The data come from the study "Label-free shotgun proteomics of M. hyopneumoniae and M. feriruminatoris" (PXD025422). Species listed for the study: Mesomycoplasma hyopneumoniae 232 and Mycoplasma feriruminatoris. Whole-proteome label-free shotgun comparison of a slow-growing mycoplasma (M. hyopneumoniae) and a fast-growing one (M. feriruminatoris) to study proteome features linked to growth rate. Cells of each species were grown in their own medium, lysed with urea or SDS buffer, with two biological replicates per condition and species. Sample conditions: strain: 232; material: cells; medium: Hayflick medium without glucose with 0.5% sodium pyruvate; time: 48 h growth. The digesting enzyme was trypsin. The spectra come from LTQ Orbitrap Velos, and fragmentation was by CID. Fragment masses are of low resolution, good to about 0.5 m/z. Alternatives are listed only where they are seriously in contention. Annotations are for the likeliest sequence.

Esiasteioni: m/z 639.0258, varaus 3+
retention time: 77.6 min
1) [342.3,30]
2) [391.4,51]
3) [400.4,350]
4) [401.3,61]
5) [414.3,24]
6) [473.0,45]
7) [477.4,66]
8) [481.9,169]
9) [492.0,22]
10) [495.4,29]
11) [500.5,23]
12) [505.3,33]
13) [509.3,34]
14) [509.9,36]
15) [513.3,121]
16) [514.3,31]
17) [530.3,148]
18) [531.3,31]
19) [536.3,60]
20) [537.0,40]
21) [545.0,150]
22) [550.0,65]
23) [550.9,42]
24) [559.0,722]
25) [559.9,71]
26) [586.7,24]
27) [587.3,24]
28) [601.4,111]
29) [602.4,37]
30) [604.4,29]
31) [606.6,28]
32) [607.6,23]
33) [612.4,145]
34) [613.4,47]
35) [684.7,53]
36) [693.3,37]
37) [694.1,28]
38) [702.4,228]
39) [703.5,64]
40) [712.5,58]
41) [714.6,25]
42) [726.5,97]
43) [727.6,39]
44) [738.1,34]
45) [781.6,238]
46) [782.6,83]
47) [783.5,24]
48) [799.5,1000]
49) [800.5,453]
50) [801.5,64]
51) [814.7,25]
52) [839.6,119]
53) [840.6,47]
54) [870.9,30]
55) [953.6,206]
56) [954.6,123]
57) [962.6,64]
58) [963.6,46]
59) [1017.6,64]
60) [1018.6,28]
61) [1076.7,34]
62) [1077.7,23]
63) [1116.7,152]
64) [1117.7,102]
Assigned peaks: 530.3 is y4, 601.4 is y5 +A, 702.4 is y6 +T, 799.5 is y7 +P, 400.4 is y7++, 962.6 is y8 +Y, 481.9 is y8++, 1076.7 is y9 +N, 414.3 is b4, 513.3 is b5 +V, 612.4 is b6 +V, 726.5 is b8 +GG, 839.6 is b9 +L, 953.6 is b10 +N, 477.4 is b10++, 1116.7 is b11 +Y, 559.0 is b11++, 814.7 is b16++, 514.3 is b5 isotope, 531.3 is y4 isotope, 602.4 is y5 isotope, 613.4 is b6 isotope, 703.5 is y6 isotope, 727.6 is b8 isotope, 800.5 is y7 isotope, 840.6 is b9 isotope, 954.6 is b10 isotope, 963.6 is y8 isotope, 1077.7 is y9 isotope, 1117.7 is b11 isotope
Candidate sequences:
- KVDAVVGGLNYPTAEILR [near certain, 99%]
Modified residues: none
Precursor mass error: -1.0 ppm
Explained intensity: 74%
Backbone bonds with an ion: 11 of 17
Precursor neutral mass: 1914.056 Da
Order taken from the database: K1-A4, E15-I16, L17-R18